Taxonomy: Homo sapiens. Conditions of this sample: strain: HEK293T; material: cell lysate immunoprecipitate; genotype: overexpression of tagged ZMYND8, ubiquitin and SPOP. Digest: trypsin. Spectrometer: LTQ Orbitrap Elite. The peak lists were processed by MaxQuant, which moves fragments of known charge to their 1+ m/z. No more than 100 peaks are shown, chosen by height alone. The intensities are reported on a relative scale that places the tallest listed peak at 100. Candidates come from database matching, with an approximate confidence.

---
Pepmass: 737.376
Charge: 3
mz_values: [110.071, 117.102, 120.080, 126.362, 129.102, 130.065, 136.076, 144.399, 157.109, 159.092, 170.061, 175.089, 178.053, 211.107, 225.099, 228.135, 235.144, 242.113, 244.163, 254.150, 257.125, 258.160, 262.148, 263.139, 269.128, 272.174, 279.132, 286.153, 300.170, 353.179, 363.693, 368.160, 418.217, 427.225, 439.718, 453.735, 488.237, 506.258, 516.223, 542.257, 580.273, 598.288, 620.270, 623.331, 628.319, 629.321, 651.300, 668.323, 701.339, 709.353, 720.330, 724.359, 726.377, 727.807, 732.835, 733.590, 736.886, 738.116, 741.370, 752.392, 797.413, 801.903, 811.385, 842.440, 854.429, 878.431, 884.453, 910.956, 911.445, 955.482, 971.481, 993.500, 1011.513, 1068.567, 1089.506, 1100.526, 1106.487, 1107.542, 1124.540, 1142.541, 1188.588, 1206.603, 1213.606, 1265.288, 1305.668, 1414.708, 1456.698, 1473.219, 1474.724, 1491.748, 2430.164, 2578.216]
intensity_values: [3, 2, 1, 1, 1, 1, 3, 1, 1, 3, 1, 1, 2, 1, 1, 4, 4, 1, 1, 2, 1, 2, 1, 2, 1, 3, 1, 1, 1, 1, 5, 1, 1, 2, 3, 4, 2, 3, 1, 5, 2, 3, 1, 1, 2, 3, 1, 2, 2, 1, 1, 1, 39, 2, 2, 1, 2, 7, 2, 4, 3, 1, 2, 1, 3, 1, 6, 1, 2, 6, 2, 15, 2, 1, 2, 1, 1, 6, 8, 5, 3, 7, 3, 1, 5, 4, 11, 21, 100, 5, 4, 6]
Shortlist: {"VQGQEPLTASMLAAAP[Oxidation]PQEQK": "weak", "VQGQEPLTASM[Oxidation]LAAAPPQEQK": "very weak"}
The doubt is over which residue is modified.
Protein: Polyadenylate-binding protein 4 (PABPC4, Q13310); Residues: 548-568; Protein's organism: Homo sapiens
Identified fragments for the first candidate: y1-H2O (129.102), b2-NH3 (211.107), b2 (228.135), b5 (542.257), y5 (629.321), y6-H2O (724.359), b7 (752.392), y8 (884.453), y9 (955.482), b10-H2O (993.500), b10 (1011.513), y10 (1068.567), b11-H2O (1124.540), b11 (1142.541)